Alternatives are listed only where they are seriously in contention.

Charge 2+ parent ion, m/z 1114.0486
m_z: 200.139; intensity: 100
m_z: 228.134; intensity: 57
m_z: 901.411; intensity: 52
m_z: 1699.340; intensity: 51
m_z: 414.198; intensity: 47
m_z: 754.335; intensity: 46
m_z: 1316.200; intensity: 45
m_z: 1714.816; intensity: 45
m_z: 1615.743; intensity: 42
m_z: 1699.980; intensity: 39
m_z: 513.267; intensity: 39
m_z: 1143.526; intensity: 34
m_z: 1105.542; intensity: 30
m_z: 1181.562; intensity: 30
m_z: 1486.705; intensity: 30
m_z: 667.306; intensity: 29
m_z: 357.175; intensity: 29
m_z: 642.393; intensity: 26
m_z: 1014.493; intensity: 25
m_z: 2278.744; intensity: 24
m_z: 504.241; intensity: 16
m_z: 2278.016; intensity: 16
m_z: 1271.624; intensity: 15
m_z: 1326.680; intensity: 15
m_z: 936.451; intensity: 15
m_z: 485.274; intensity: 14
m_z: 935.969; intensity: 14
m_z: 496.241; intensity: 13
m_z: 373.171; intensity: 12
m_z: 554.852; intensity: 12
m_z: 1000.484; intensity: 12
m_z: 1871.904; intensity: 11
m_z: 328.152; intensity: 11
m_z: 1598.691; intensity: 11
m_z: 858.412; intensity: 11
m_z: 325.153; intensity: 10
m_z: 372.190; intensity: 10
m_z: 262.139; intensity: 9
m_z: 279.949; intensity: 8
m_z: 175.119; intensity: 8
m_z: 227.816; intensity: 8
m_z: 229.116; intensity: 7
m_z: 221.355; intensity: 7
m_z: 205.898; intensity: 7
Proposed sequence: NIEGVVESQKEIFSYNQDK 99%
Monoisotopic mass: 2226.0804 Da
Mass error: +1.0 ppm
Bonds covered: 14 of 18
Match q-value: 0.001
Peaks accounted for: 200.139 [a2], 228.134 [b2], 229.116 [int. VE], 262.139 [y2], 357.175 [b3], 372.190 [y3-18], 373.171 [y3-17], 414.198 [b4], 485.274 [a5], 496.241 [b5-17], 504.241 [y4], 513.267 [b5], 667.306 [y5], 754.335 [y6], 901.411 [y7], 935.969 [y16(2+)], 1000.484 [y17(2+)], 1014.493 [y8], 1105.542 [prec-17(2+)], 1143.526 [y9], 1271.624 [y10], 1326.680 [b12], 1486.705 [y12], 1615.743 [y13], 1714.816 [y14]

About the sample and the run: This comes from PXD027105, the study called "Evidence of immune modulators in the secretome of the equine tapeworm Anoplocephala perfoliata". Sample details: organism: Anoplocephala perfoliata; material: excretory-secretory products (culture supernatant of adult worms); medium: supplemented DMEM; time: 5 h in vitro maintenance. Protease used: trypsin. The instrument in this experiment was Q Exactive HF.